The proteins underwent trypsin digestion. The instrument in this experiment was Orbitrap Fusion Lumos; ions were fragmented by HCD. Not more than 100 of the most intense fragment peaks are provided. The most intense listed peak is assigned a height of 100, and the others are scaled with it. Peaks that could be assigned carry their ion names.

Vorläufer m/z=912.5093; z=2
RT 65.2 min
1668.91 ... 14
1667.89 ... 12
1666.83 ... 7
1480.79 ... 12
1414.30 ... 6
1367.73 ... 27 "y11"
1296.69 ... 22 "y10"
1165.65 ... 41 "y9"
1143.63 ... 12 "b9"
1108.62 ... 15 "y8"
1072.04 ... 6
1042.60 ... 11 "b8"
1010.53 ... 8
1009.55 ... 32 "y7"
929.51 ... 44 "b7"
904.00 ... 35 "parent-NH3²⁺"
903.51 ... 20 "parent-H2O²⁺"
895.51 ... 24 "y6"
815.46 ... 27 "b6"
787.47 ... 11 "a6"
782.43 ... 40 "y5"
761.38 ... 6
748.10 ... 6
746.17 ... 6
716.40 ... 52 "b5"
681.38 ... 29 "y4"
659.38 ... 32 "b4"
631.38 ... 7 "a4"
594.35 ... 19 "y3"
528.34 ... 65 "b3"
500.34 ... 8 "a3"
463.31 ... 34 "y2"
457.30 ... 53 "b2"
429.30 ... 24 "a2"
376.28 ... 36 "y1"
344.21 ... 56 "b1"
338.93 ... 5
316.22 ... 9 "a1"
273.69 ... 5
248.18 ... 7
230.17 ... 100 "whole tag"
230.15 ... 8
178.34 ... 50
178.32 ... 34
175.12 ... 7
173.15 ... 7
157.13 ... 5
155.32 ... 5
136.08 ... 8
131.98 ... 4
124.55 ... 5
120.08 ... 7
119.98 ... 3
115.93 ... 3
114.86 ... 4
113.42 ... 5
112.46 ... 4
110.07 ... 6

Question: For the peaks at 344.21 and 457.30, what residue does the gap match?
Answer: Peak-to-peak difference 113.09; matches leucine or isoleucine (L/I), residue mass 113.08.

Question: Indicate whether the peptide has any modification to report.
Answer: Yes, the peptide bears a TMT 6/10/11-plex tag on the N-terminus and a TMT 6/10/11-plex tag on K13.

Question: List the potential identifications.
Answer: [+229.1629]-NLAMGVNLTSMSK[+229.1629] (very high)

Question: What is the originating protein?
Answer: Proliferating cell nuclear antigen (PCNA, P12004), residues 65 to 77.

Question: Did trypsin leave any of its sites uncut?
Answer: There are none.

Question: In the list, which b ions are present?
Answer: b1, b2, b3, b4, b5, b6, b7, b8 and b9.

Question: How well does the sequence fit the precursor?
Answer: The error is -0.6 ppm relative to the theoretical m/z of 912.5098.